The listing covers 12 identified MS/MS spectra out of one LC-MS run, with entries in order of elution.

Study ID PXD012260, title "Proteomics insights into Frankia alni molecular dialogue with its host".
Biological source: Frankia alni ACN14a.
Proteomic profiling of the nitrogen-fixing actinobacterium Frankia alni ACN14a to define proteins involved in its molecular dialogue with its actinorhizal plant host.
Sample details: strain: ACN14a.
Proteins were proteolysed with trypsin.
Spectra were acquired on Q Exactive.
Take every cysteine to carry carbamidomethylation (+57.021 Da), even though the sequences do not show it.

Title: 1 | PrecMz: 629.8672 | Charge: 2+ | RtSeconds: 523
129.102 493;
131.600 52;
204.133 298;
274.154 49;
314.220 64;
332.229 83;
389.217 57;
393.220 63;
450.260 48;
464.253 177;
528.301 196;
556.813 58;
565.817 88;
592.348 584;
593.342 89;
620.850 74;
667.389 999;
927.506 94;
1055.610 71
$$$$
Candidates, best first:
- GLRKPDPYKGK [probable]
Calculated mass: 1257.7194 Da
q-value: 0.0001
Taxon: Frankia alni
Measured neutral mass: 1257.720 Da
Fragment annotation: 129.102 y1-H2O | 204.133 y2 | 314.220 y3-H2O | 332.229 y3 | 389.217 PYK internal | 464.253 b8²⁺ | 528.301 b9²⁺ | 556.813 b10²⁺ | 592.348 y5 | 620.850 prec-H2O²⁺ | 667.389 b6 | 927.506 b8 | 1055.610 b9

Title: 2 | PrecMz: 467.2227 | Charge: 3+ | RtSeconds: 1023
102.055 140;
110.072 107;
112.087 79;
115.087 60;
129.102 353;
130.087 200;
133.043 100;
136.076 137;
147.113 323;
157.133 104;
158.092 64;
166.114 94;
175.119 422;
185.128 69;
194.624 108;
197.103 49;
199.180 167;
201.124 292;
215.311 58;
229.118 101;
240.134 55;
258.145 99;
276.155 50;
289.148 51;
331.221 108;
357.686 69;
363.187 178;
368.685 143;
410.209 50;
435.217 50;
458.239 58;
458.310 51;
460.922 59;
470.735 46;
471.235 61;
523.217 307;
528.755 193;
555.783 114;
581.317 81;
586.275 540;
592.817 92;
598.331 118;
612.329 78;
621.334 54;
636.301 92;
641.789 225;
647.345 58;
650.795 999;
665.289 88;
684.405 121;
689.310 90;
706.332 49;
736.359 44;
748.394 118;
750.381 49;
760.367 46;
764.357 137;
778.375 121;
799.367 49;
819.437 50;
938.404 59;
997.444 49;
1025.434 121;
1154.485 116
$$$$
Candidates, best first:
- VEDRTYICSEK [confident]
Calculated mass: 1398.6449 Da
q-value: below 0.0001
Taxon: Frankia alni
Measured neutral mass: 1398.646 Da
Fragment annotation: 102.055 immonium E | 112.087 immonium R-NH3 | 129.102 y1-H2O | 130.087 y1-NH3 | 133.043 immonium C(cam) | 136.076 immonium Y | 147.113 y1 | 201.124 a2 | 229.118 b2 | 258.145 y2-H2O | 276.155 y2 | 363.187 y3 | 523.217 y4 | 586.275 y9²⁺ | 636.301 y5 | 641.789 y10-H2O²⁺ | 650.795 y10²⁺ | 736.359 a6 | 764.357 b6 | 799.367 y6

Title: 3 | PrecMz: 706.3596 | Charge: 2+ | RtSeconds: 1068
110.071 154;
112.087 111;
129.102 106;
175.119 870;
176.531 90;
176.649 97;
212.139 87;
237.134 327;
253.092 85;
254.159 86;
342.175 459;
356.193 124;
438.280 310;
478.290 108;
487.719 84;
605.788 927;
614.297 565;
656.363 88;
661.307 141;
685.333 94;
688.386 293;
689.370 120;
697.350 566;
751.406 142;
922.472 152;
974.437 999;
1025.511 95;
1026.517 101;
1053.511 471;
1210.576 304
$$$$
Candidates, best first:
- LAPRPSEGGGMPSR [probable]
Calculated mass: 1410.7038 Da
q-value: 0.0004
Taxon: Frankia alni
Measured neutral mass: 1410.705 Da
Fragment annotation: 112.087 immonium R-NH3 | 175.119 y1 | 254.159 PR internal | 342.175 y3-NH3 | 438.280 b4 | 487.719 y10²⁺ | 605.788 y12-NH3²⁺ | 614.297 y12²⁺ | 661.307 y7 | 697.350 prec-H2O²⁺ | 751.406 b7 | 922.472 b10 | 974.437 y10 | 1025.511 a11 | 1026.517 a11 iso1 | 1053.511 b11

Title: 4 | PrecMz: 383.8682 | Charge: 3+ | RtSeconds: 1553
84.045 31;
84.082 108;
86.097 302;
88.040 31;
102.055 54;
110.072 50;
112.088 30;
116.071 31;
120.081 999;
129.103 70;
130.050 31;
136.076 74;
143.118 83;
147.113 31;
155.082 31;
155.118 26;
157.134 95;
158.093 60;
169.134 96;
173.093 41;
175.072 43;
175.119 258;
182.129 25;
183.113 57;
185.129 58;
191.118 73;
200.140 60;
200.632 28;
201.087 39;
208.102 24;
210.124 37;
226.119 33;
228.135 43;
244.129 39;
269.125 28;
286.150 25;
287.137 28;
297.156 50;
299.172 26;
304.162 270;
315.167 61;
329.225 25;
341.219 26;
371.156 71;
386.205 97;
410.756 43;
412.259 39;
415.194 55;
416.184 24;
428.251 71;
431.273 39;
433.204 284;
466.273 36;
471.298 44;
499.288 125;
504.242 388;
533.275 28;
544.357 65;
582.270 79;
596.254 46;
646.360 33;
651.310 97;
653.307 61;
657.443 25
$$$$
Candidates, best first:
- DKAIAFAEER [confident]
Calculated mass: 1148.5826 Da
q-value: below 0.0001
Taxon: Frankia alni
Measured neutral mass: 1148.583 Da
Fragment annotation: 84.045 immonium E-H2O | 84.082 immonium K-NH3 | 86.097 immonium L/I | 88.040 a1 | 102.055 immonium E | 112.088 immonium R-NH3 | 120.081 immonium F | 157.134 AI-CO internal | 158.093 y1-NH3 | 173.093 AE-CO internal | 175.119 y1 | 185.129 AI internal | 200.140 KA internal | 201.087 AE internal | 208.102 y3-H2O²⁺ | 226.119 b2-H2O | 244.129 b2 | 286.150 y2-H2O | 287.137 y2-NH3 | 297.156 b3-H2O | 304.162 y2 | 315.167 b3 | 415.194 y3-H2O | 428.251 b4 | 433.204 y3 | 499.288 b5 | 504.242 y4 | 646.360 b6 | 651.310 y5

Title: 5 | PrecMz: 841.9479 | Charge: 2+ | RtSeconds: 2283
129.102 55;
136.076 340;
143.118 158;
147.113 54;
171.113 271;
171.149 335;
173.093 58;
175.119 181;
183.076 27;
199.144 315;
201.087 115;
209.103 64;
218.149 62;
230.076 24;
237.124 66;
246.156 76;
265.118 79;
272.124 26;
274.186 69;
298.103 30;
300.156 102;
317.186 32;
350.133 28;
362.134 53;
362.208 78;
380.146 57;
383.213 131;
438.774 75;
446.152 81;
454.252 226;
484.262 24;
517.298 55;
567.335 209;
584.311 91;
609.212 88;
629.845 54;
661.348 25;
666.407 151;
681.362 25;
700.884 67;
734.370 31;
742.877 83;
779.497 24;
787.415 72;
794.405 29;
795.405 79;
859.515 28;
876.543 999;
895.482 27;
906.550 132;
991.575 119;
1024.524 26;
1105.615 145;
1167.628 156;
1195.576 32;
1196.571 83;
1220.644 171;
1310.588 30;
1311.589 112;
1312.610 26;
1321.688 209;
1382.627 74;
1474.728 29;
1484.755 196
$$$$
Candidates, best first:
- VVYTDNDPIVLAHAR [confident]
Calculated mass: 1681.8788 Da
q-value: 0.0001
Measured neutral mass: 1681.881 Da
Fragment annotation: 136.076 immonium Y | 171.149 a2 | 175.119 y1 | 199.144 b2 | 209.103 AH internal | 230.076 DN internal | 237.124 YT-CO internal | 246.156 y2 | 265.118 YT internal | 362.134 YTD-H2O internal | 362.208 b3 | 380.146 YTD internal | 383.213 y3 | 438.774 y8²⁺ | 446.152 TDND internal | 454.252 y4 | 567.335 y5 | 661.348 y12²⁺ | 666.407 y6 | 734.370 y13-NH3²⁺ | 742.877 y13²⁺ | 779.497 y7 | 859.515 y8-NH3 | 876.543 y8 | 991.575 y9 | 1105.615 y10 | 1220.644 y11 | 1321.688 y12 | 1484.755 y13

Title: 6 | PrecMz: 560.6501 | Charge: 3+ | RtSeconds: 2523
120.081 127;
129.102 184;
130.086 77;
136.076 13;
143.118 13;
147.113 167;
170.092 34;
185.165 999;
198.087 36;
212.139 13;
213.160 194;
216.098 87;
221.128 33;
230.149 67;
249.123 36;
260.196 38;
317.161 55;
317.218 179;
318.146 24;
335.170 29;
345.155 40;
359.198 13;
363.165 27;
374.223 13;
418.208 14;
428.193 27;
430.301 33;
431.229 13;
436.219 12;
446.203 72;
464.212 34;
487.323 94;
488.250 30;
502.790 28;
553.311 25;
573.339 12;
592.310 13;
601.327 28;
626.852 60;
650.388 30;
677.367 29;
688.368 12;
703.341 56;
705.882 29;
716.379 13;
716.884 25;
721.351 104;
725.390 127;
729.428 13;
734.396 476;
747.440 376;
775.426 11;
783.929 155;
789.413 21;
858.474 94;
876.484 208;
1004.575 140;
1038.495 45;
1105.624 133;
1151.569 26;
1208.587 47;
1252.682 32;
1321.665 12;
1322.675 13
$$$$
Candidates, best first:
- LVGGTFTKEPYGIGIK [confident]
Calculated mass: 1678.9294 Da
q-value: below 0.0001
Taxon: Frankia alni
Measured neutral mass: 1678.928 Da
Fragment annotation: 120.081 immonium F | 129.102 y1-H2O | 130.086 y1-NH3 | 136.076 immonium Y | 147.113 y1 | 185.165 a2 | 198.087 GGT-H2O internal | 212.139 TK-H2O internal | 213.160 b2 | 216.098 GGT internal | 221.128 TF-CO internal | 230.149 TK internal | 249.123 TF internal | 260.196 y2 | 317.218 y3 | 318.146 PYG internal | 363.165 GGTF internal | 374.223 y7²⁺ | 430.301 y4 | 431.229 PYGI internal | 487.323 y5 | 488.250 PYGIG internal | 502.790 y9²⁺ | 553.311 y10²⁺ | 626.852 y11²⁺ | 650.388 y6 | 677.367 y12²⁺ | 705.882 y13²⁺ | 725.390 y14-H2O²⁺ | 734.396 y14²⁺ | 747.440 y7 | 775.426 y15-NH3²⁺ | 783.929 y15²⁺ | 858.474 y8-H2O | 876.484 y8 | 1004.575 y9 | 1105.624 y10 | 1252.682 y11

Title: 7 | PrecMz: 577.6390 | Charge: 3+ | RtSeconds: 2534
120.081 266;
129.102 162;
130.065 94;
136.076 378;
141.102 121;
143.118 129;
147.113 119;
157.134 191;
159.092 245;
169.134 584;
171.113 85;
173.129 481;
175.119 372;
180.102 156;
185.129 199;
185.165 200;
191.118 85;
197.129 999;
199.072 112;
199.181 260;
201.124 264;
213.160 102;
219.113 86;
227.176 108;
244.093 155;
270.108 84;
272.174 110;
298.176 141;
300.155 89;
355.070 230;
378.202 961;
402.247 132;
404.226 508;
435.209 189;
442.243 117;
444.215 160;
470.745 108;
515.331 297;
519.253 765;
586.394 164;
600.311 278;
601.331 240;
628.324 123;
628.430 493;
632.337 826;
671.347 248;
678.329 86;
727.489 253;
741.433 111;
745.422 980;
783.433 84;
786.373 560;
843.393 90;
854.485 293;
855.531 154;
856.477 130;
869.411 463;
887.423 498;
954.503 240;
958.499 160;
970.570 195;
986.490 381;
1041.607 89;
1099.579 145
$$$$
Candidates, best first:
- RGIDSAADTVLIDTAGR [confident]
Calculated mass: 1729.8959 Da
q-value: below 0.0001
Taxon: Frankia alni
Measured neutral mass: 1729.895 Da
Fragment annotation: 175.119 y1 | 404.226 y4 | 435.209 b9-H2O²⁺ | 442.243 b4 | 444.215 b9²⁺ | 519.253 y5 | 600.311 b6 | 632.337 y6 | 671.347 b7 | 745.422 y7 | 786.373 b8 | 869.411 b9-H2O | 887.423 b9 | 958.499 a10 | 986.490 b10 | 1099.579 b11

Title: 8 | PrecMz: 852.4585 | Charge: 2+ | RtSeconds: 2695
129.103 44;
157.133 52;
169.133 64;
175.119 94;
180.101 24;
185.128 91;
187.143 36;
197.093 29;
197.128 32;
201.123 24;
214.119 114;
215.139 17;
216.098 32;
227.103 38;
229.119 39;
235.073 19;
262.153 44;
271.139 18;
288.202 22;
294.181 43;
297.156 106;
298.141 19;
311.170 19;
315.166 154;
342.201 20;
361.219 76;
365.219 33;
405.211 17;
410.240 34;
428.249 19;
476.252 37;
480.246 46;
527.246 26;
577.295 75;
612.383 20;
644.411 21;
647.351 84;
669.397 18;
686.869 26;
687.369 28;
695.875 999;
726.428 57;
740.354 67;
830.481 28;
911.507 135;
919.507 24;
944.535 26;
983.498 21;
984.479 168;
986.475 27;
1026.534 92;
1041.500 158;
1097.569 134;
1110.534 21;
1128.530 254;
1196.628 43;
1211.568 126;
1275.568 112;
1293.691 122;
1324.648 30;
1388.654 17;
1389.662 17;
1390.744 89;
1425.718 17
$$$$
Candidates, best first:
- LAEPPVADGQGGPNLLR [confident]
Calculated mass: 1702.9002 Da
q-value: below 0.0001
Taxon: Frankia alni
Measured neutral mass: 1702.902 Da
Fragment annotation: 157.133 a2 | 169.133 PV-CO internal | 175.119 y1 | 185.128 b2 | 197.128 PV internal | 227.103 EP internal | 288.202 y2 | 294.181 PPV internal | 298.141 AEP internal | 365.219 PPVA internal | 480.246 PPVAD internal | 612.383 y5 | 647.351 y13²⁺ | 686.869 y14-H2O²⁺ | 687.369 y14-NH3²⁺ | 695.875 y14²⁺ | 726.428 y7 | 911.507 y9 | 1026.534 y10 | 1097.569 y11 | 1196.628 y12 | 1293.691 y13 | 1390.744 y14
Another precursor seems to contribute: VNTLM(+15.99)SGPFYTDVSR/2 at m/z 851.91, with 214.119 b2 | 262.153 y2 | 315.166 b3 | 361.219 y3 | 428.249 b4 | 577.295 y5 | 740.354 y6 | 984.479 y8 | 1041.500 y9 | 1128.530 y10 | 1275.568 y11 | 1388.654 y12

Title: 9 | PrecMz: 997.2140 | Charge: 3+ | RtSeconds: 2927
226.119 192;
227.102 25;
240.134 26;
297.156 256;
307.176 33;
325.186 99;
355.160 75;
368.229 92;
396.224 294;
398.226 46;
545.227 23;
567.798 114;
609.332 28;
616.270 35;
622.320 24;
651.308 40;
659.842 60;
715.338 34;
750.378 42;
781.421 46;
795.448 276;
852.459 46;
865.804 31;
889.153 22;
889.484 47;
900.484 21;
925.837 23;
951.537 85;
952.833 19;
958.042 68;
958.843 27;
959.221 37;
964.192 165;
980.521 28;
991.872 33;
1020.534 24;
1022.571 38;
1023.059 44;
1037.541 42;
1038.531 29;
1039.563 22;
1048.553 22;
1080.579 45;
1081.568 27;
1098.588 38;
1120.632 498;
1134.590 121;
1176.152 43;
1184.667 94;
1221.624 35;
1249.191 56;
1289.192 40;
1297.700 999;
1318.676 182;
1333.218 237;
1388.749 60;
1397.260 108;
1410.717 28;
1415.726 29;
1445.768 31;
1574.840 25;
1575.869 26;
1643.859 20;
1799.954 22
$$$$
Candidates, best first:
- VPQAPEQPVEALRPVQAVEGVPAGPGVAAR [probable]
Calculated mass: 2988.6145 Da
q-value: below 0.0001
Taxon: Frankia alni
Measured neutral mass: 2988.620 Da
Fragment annotation: 226.119 PQ internal | 227.102 PE internal | 297.156 PQA internal | 307.176 b3-H2O | 325.186 b3 | 355.160 PEQ internal | 368.229 a4 | 396.224 b4 | 398.226 y9²⁺ | 622.320 b6 | 651.308 PQAPEQ internal | 750.378 b7 | 795.448 y9 | 889.153 y27³⁺ | 889.484 y27³⁺ iso1 | 951.537 y11 | 958.042 y20²⁺ | 964.192 y29³⁺ | 1022.571 y21²⁺ | 1039.563 b20-H2O²⁺ | 1048.553 b20²⁺ | 1080.579 y12 | 1120.632 y23²⁺ | 1176.152 y24-NH3²⁺ | 1184.667 y24²⁺ | 1249.191 y25²⁺ | 1289.192 y26-NH3²⁺ | 1297.700 y26²⁺ | 1333.218 y27²⁺ | 1388.749 y28-NH3²⁺ | 1397.260 y28²⁺ | 1445.768 y29²⁺ | 1574.840 y17

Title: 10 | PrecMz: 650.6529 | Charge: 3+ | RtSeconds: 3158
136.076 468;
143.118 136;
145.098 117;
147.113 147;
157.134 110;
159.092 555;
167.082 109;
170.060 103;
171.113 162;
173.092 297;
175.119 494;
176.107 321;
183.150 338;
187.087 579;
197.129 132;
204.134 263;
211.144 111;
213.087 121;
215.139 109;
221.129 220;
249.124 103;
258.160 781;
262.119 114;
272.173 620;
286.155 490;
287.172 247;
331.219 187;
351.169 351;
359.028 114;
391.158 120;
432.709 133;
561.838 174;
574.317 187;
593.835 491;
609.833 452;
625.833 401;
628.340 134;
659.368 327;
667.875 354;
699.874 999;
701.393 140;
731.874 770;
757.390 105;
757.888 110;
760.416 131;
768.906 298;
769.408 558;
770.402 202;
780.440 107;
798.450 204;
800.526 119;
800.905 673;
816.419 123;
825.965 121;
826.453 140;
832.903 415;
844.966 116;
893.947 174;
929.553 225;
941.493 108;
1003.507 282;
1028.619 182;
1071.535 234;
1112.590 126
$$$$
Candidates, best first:
- VWSDPDLRAELM(+15.99)AVM(+15.99)GK [probable]
Calculated mass: 1948.9387 Da
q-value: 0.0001
Taxon: Frankia alni
Measured neutral mass: 1948.937 Da
Fragment annotation: 147.113 y1 | 159.092 immonium W | 204.134 y2 | 258.160 a2 | 286.155 b2 | 287.172 y3-CH4SO | 351.169 y3 | 593.835 y11-CH4SO²⁺ | 625.833 y11²⁺ | 699.874 y13-CH4SO²⁺ | 731.874 y13²⁺ | 800.905 y15-CH4SO²⁺ | 832.903 y15²⁺

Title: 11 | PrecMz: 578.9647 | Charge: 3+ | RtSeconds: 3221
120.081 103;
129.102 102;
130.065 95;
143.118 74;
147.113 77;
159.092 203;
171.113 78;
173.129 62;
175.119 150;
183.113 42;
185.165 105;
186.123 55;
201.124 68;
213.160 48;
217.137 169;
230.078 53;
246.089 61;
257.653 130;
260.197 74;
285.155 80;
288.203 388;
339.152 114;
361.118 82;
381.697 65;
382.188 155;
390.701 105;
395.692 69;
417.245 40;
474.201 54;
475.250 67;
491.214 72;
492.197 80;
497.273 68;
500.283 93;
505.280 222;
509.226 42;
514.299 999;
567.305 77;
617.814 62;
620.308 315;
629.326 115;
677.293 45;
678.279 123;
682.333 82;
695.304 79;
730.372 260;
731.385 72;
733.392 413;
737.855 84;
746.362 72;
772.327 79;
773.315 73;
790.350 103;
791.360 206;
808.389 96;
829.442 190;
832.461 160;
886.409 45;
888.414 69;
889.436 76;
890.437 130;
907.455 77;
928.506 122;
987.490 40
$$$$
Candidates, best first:
- VANMSGTELVIDGGMLK [confident]
Calculated mass: 1733.8692 Da
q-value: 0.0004
Taxon: Frankia alni
Measured neutral mass: 1733.872 Da
Fragment annotation: 129.102 y1-H2O | 143.118 a2 | 147.113 y1 | 171.113 b2 | 230.078 DGG internal | 246.089 GGM internal | 260.197 y2 | 285.155 b3 | 361.118 DGGM internal | 505.280 y5 | 620.308 y6 | 733.392 y7 | 772.327 b8-H2O | 773.315 b8-NH3 | 832.461 y8

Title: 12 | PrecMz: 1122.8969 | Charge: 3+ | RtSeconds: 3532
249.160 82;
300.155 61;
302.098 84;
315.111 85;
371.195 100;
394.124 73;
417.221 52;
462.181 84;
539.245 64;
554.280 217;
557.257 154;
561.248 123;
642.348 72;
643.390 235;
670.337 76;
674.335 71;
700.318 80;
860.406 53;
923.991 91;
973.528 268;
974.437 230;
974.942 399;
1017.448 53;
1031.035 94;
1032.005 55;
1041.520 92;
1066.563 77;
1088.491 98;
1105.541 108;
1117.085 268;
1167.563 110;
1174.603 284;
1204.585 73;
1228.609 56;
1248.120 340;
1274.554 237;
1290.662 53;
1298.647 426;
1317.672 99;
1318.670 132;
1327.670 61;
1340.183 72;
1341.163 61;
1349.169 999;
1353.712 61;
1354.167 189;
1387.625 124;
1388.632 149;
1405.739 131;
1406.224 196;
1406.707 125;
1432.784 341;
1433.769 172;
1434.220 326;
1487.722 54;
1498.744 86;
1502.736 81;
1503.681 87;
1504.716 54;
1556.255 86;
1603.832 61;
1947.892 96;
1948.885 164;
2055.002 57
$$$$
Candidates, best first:
- AALDEGITTFDTADVYAGTRAEAVLGDALQGVR [probable]
Calculated mass: 3365.6739 Da
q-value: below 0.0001
Taxon: Frankia alni
Measured neutral mass: 3365.669 Da
Fragment annotation: 300.155 ALD internal | 302.098 DEG internal | 371.195 b4 | 539.245 b6-H2O | 557.257 b6 | 642.348 a7 | 643.390 y6 | 670.337 b7 | 923.991 y18²⁺ | 973.528 y19²⁺ | 1031.035 y20²⁺ | 1066.563 y21²⁺ | 1117.085 y22²⁺ | 1174.603 y23²⁺ | 1248.120 y24²⁺ | 1298.647 y25²⁺ | 1340.183 y26-H2O²⁺ | 1349.169 y26²⁺ | 1354.167 b27-NH3²⁺ | 1405.739 y27²⁺ | 1434.220 y28²⁺ | 1498.744 y29²⁺ | 1556.255 y30²⁺ | 1603.832 y31-H2O²⁺